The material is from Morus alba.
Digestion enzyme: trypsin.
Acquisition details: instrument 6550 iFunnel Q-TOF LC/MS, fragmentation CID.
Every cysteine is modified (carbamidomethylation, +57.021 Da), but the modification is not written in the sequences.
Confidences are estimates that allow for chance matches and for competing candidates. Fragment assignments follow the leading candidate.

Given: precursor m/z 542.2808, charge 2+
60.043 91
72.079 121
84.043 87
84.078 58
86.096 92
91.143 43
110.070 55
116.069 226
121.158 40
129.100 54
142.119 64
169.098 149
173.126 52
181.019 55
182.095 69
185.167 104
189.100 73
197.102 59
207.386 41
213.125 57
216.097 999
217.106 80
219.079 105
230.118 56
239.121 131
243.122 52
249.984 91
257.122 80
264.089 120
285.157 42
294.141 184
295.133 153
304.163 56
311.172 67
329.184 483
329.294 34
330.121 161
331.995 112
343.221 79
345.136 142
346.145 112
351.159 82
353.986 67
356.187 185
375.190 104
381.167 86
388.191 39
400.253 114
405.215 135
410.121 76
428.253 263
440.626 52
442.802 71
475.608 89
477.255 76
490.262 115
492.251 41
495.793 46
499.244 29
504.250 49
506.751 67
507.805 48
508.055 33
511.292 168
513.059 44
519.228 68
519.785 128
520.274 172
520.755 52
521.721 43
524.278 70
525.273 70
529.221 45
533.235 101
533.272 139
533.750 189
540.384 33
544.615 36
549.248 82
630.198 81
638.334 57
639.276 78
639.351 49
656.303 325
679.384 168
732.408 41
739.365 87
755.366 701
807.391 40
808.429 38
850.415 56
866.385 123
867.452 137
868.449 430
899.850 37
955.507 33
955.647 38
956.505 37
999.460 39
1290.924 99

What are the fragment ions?
y2 257.122
y3 356.187
y6 656.303
y7 755.366
y8 868.449
b2 216.097
b3 329.184
b4 428.253
y6-17 639.276
b3-18 311.172
b5-18 524.278
b5-17 525.273
a4 400.253
parent-18^2+ 533.272
imm S 60.043
imm V 72.079
imm E-18 84.043
imm L/I 86.096
imm H 110.070

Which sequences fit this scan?
#1 SQLVNGEVTH	0.90

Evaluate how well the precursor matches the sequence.
A theoretical m/z of 542.2751 puts the error at +10.5 ppm.

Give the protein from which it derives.
La-related protein 1B (L484_016028, W9RMM6, Morus notabilis), residues 544 to 553.

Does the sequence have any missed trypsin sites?
Count: 0.